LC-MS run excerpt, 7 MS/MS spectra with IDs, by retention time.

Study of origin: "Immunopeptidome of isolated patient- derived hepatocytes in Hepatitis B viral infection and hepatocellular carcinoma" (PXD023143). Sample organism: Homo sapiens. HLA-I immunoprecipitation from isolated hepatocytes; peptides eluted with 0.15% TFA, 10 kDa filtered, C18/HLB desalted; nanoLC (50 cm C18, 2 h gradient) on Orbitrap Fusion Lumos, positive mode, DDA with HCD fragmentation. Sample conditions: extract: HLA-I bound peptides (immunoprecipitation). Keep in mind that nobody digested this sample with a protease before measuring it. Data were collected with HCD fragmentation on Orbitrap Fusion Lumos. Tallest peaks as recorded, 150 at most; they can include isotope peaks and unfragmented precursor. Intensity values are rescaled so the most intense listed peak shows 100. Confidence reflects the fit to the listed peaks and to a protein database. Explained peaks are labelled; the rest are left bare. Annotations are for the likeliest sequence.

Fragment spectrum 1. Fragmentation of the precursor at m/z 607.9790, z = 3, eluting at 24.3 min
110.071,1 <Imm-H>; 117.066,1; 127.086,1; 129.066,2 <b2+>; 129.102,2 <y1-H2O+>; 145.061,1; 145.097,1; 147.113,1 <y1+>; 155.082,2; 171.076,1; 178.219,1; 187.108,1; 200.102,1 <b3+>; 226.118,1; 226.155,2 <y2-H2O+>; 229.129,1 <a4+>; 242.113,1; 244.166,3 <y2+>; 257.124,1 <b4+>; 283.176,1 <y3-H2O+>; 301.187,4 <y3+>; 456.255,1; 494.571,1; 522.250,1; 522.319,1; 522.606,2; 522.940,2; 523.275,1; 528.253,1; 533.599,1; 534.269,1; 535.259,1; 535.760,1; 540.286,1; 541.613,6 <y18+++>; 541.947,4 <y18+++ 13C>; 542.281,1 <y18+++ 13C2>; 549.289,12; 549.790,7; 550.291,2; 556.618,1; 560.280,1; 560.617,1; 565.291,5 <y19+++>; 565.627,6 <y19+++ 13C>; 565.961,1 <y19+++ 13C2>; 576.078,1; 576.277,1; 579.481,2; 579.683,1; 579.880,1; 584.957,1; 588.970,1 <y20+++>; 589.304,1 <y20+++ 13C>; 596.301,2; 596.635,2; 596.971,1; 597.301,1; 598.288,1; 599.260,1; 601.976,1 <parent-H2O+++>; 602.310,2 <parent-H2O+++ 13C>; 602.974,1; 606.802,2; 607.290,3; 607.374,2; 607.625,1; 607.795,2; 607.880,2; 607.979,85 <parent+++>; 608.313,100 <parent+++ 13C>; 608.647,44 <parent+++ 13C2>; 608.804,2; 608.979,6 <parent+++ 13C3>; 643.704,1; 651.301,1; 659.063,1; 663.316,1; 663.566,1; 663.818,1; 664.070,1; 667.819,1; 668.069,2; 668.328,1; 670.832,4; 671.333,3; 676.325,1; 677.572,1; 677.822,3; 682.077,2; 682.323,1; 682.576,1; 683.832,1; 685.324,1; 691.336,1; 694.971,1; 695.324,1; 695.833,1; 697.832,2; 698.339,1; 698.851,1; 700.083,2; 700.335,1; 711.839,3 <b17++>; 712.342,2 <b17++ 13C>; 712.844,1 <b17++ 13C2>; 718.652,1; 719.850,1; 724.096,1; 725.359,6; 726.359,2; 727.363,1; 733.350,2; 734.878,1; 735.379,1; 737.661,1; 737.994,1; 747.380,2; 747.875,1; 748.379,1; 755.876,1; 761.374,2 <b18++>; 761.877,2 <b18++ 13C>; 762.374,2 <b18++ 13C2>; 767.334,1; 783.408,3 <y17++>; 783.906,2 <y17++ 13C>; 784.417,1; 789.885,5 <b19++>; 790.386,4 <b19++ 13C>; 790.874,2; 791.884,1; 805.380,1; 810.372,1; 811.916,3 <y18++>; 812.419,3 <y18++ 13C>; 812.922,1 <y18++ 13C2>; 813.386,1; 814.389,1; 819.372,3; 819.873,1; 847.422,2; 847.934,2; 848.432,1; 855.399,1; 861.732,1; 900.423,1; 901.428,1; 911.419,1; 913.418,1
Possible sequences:
#1 GAAGEPGPHGPPGVPGSVGPK, 0.90
Mods: none
Elemental formula: C80H124N24O25

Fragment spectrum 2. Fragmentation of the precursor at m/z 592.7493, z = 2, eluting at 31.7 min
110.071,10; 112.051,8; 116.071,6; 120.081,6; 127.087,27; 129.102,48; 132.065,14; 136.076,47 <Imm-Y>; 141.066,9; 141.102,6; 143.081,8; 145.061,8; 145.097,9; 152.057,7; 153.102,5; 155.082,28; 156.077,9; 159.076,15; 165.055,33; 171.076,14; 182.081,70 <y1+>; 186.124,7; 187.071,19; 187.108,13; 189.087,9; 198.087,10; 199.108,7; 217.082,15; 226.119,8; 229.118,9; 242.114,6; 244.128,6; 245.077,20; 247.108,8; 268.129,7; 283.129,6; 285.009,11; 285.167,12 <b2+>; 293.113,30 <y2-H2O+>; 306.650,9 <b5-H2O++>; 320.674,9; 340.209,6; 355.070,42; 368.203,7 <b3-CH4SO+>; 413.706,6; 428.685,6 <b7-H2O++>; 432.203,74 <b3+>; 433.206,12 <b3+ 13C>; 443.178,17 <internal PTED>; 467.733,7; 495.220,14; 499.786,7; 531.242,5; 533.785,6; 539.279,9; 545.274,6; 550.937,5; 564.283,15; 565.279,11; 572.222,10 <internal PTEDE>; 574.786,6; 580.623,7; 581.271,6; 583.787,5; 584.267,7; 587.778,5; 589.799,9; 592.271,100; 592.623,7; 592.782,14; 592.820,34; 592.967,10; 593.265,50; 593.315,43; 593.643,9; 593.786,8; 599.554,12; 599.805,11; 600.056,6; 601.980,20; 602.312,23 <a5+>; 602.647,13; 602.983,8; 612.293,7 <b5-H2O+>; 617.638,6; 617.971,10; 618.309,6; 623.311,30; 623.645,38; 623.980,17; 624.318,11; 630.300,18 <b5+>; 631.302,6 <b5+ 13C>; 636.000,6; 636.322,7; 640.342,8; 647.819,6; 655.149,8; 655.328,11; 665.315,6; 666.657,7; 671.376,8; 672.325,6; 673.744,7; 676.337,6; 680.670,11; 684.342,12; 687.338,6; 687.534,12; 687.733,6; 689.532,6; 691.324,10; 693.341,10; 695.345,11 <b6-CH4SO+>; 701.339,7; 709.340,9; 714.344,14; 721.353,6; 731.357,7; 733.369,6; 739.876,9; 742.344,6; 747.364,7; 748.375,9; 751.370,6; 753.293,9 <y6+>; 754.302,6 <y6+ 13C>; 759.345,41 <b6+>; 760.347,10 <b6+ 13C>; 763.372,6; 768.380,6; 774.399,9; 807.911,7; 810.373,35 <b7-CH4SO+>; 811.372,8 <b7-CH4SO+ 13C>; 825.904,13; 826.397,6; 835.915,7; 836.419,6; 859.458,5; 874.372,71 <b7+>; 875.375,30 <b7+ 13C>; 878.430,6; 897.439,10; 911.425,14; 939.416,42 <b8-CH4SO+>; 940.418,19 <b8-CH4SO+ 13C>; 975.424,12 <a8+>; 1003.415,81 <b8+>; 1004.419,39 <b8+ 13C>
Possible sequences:
#1 RQM(+15.99)PTEDEY, 0.99
Mods: oxidation on M3
Elemental formula: C48H73N13O20S

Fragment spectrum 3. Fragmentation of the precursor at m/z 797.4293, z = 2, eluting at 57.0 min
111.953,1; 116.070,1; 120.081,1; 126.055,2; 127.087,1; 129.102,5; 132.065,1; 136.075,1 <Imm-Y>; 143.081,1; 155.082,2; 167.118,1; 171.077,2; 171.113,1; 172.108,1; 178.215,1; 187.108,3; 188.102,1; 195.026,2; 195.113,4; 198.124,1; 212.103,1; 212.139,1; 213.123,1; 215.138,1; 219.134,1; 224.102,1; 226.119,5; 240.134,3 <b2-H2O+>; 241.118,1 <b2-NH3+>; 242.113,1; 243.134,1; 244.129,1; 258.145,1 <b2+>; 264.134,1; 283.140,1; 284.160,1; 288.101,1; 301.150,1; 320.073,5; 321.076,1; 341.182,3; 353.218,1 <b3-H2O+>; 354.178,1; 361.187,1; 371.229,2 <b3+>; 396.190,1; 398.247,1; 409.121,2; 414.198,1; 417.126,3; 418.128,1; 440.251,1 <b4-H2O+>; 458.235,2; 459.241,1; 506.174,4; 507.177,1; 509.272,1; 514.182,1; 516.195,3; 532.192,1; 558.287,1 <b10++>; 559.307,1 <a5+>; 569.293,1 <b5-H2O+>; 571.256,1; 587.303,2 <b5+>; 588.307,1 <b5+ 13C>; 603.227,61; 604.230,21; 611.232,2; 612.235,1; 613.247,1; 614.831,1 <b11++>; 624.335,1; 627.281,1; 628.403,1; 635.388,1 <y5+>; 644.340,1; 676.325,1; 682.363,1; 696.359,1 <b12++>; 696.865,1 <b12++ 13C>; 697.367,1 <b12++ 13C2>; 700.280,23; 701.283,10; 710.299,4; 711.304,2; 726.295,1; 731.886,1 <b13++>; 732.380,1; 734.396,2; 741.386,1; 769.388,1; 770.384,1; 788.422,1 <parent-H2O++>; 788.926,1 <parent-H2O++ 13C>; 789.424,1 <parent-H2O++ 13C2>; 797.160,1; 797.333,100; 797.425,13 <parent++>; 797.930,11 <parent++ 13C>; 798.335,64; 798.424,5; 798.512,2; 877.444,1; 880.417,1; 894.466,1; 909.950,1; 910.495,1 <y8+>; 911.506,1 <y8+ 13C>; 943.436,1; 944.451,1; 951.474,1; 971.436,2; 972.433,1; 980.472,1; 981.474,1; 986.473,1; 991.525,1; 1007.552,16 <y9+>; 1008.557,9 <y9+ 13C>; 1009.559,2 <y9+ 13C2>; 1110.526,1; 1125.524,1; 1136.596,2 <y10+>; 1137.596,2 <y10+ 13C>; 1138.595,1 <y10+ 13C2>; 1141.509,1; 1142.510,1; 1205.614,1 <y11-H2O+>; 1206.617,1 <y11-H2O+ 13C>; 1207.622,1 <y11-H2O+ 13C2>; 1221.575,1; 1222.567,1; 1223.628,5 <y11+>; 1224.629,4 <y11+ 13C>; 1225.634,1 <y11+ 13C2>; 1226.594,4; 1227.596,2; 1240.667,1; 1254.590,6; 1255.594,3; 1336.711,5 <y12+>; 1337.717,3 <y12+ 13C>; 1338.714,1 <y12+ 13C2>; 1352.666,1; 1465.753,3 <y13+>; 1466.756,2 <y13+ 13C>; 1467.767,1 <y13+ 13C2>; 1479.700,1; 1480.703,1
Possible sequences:
#1 KELSEPSSTRIYAI, 0.90
Mods: none
Elemental formula: C70H116N18O24

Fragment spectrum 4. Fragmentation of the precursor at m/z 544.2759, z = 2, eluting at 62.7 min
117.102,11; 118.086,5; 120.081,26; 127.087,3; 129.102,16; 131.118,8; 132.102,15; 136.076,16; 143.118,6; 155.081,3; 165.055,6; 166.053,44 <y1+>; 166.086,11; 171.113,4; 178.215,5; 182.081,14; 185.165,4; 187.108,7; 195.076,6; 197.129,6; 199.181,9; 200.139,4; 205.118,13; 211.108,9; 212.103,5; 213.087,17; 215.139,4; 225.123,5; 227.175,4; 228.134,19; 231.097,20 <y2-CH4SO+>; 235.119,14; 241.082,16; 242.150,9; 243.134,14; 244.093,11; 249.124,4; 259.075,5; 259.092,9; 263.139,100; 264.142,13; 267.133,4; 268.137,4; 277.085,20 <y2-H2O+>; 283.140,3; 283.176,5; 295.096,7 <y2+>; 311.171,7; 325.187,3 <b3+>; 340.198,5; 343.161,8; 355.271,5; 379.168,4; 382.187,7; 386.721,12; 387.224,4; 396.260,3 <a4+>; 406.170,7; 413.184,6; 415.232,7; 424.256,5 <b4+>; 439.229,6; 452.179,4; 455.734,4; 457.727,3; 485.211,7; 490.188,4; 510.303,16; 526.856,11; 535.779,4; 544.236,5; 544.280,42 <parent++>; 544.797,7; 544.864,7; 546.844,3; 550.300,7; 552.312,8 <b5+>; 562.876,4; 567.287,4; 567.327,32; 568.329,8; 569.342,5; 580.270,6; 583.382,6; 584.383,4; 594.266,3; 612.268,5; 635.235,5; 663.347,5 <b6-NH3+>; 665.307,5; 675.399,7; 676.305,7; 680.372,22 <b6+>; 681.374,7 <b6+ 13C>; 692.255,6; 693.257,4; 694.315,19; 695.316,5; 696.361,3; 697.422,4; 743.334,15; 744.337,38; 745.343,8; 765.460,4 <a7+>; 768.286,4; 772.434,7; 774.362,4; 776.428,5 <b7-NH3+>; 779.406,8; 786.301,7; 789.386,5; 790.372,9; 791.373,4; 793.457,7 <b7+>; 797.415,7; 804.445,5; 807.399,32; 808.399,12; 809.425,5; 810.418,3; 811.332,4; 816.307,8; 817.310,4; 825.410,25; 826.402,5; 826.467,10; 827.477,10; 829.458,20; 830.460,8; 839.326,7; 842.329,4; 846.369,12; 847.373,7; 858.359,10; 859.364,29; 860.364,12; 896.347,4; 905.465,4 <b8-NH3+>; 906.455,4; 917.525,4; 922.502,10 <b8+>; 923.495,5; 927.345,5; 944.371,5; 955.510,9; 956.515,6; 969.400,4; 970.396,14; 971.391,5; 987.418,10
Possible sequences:
#1 IPNVQQLEM(+15.99), 0.85
#2 EEGPGKNLPF, 0.10
Another sequence also explains some of the peaks.
Mods: oxidation on M9
Elemental formula: C46H78N12O16S

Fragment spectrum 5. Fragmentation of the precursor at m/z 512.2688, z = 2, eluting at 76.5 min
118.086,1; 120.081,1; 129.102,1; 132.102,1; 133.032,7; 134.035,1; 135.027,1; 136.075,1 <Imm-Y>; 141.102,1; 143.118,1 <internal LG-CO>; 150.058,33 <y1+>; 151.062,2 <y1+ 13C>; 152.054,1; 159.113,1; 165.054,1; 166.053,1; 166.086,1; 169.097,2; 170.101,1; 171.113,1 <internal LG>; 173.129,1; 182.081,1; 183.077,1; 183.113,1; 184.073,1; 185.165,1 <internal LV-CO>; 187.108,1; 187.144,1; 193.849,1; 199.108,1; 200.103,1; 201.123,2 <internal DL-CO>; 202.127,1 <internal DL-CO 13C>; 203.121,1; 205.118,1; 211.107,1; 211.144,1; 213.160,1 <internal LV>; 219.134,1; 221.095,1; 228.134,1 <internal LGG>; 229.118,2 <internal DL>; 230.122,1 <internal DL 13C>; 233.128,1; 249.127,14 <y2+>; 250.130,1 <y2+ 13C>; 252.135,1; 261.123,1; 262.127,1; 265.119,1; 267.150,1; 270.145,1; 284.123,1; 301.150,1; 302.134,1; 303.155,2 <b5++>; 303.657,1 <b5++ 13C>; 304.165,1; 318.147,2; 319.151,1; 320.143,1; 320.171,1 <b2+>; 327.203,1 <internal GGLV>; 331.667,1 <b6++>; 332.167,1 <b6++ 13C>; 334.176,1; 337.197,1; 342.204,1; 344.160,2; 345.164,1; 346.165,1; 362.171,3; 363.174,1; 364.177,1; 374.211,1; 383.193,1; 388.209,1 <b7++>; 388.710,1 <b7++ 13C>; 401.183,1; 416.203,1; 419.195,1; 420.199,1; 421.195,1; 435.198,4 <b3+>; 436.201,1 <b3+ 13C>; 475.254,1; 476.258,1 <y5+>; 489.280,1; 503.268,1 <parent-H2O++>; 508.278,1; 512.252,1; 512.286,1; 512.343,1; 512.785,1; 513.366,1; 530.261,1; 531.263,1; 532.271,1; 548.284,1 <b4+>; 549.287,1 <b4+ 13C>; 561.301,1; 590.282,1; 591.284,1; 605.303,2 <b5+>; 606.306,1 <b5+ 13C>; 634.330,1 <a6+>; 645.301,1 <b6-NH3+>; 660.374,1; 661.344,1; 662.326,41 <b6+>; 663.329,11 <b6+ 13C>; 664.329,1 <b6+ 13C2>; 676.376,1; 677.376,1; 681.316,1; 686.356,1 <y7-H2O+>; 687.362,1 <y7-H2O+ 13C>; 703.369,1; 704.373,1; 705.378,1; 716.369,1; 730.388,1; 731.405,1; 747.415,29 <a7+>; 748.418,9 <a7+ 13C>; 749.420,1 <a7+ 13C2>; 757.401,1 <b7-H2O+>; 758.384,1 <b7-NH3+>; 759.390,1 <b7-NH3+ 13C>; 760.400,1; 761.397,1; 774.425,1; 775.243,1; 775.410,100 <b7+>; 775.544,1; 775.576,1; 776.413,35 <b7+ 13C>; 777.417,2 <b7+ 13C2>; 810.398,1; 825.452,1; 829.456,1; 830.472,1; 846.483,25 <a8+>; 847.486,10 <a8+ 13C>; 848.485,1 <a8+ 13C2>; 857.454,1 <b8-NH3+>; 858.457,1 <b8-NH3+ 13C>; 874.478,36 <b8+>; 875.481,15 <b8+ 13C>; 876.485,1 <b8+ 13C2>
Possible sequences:
#1 RYDLGGLVM, 0.99
Mods: none
Elemental formula: C45H74N12O13S

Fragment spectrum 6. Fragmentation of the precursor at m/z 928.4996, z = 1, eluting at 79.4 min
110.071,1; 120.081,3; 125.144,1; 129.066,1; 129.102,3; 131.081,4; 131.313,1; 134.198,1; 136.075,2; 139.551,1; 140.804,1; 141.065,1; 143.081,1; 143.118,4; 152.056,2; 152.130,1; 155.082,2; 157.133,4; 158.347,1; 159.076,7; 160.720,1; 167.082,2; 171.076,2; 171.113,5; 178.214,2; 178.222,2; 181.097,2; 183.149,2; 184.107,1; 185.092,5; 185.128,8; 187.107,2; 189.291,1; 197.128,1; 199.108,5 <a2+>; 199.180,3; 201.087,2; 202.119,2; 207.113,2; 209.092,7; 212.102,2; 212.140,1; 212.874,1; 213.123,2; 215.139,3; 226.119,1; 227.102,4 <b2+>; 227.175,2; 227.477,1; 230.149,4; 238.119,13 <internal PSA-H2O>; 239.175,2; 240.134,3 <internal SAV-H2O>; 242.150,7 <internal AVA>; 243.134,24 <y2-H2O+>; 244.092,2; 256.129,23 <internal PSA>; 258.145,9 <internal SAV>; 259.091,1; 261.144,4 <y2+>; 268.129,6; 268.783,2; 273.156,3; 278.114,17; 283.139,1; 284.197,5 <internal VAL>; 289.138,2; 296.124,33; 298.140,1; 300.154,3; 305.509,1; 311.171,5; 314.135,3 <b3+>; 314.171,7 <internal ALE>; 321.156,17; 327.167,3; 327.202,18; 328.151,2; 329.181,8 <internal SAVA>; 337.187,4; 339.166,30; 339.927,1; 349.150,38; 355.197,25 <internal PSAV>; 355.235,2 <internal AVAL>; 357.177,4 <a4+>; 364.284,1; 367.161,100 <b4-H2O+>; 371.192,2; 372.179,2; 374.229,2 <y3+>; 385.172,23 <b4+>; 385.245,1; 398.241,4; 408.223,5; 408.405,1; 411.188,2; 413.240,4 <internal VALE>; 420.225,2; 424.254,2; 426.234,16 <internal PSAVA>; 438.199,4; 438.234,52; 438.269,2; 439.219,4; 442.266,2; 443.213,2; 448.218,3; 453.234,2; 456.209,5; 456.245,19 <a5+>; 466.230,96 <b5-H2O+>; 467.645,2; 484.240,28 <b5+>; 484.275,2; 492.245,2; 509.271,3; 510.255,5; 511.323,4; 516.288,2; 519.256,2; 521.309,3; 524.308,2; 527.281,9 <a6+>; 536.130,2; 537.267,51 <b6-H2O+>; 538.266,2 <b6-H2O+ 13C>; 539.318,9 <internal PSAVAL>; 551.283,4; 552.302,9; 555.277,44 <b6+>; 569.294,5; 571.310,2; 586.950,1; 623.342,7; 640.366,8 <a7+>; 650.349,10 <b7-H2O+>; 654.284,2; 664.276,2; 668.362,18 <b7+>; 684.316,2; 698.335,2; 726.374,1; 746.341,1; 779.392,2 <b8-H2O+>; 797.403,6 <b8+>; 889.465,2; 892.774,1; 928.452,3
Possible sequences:
#1 EPSAVALEL, 0.99
Mods: none
Elemental formula: C41H69N9O15

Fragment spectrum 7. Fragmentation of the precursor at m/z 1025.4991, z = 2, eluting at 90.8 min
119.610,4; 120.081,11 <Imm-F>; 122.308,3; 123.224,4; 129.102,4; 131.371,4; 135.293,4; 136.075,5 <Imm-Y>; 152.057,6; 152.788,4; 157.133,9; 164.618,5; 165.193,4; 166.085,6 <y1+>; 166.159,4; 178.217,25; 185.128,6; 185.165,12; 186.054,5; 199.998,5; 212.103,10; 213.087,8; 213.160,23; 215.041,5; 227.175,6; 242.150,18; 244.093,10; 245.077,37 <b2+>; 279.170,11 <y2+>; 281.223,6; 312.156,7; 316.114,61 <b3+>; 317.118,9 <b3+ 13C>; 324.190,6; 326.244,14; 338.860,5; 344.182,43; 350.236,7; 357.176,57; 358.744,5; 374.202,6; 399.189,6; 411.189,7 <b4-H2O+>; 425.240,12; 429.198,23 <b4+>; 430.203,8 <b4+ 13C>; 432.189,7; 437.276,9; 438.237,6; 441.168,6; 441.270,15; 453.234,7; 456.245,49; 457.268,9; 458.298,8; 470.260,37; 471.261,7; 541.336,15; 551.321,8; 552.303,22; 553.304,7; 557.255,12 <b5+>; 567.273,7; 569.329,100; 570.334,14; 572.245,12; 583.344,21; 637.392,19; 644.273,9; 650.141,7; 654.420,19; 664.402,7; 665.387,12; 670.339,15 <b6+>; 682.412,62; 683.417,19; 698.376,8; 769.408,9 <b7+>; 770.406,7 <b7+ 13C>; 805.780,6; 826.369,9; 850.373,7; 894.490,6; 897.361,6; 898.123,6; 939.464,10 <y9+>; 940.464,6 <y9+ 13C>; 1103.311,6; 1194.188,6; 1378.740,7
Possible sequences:
#1 DEAIQIVNNNPYGNGTAIF, 0.99
Mods: none
Elemental formula: C90H136N24O31